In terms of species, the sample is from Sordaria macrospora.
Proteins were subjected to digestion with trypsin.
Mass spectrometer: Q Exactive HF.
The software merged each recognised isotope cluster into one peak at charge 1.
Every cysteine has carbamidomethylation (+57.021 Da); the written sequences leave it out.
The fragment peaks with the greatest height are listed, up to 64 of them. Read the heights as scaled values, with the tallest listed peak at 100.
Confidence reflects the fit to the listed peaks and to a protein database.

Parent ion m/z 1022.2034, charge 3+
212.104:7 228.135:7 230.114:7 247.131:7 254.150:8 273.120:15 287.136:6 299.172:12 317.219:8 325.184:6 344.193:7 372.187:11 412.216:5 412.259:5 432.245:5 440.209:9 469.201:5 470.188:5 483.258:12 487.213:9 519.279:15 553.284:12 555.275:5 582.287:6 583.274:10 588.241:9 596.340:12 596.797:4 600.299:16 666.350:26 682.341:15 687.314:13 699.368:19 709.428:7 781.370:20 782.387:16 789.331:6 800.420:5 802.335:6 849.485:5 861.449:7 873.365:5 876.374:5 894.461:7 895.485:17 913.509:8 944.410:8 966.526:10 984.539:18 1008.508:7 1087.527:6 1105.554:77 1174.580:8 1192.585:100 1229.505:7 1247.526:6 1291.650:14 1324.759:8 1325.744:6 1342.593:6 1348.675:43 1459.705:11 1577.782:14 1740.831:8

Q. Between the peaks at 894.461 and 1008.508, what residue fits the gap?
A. Difference 114.047, in line with asparagine (N) (residue mass 114.043).

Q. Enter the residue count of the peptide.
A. It contains 29 residues.

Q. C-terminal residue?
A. The residue is lysine (K).

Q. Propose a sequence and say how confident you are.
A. TGNVDLVTLALNLYTQGVSPNIDFSDLGK
Confidence: 0.99

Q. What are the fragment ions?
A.
212.104 → internal PN
228.135 → internal LN
230.114 → internal TQ
273.120 → b3
287.136 → internal TQG
299.172 → internal ALN
317.219 → y3
344.193 → a4
372.187 → b4
412.216 → internal SPNI
412.259 → internal LALN
432.245 → y4
469.201 → b5-H2O
470.188 → b5-NH3
487.213 → b5
519.279 → y5
553.284 → y10++
582.287 → b6-H2O
583.274 → b6-NH3
596.797 → y11++
600.299 → b6
666.350 → y6
682.341 → b7-NH3
699.368 → b7
781.370 → y7
800.420 → b8
894.461 → y8
895.485 → b9-H2O
913.509 → b9
966.526 → b10-H2O
984.539 → b10
1008.508 → y9
1087.527 → y10-H2O
1105.554 → y10
1174.580 → y11-H2O
1192.585 → y11
1291.650 → y12
1324.759 → b13
1348.675 → y13
1459.705 → y14-NH3
1577.782 → y15
1740.831 → y16

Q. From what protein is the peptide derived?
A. 2-isopropylmalate synthase (SMACR_05453, A0A8S8ZLV2), residues 284 to 312.

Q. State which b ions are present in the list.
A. b3, b4, b5, b6, b7, b8, b9, b10 and b13.

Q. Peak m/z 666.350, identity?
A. The peak at m/z 666.350 is assigned to y6, which represents the last 6 residues (FSDLGK), charge 1+.

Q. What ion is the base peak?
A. The identity of the m/z 1192.585 peak is y11: the last 11 residues (SPNIDFSDLGK), charge 1+.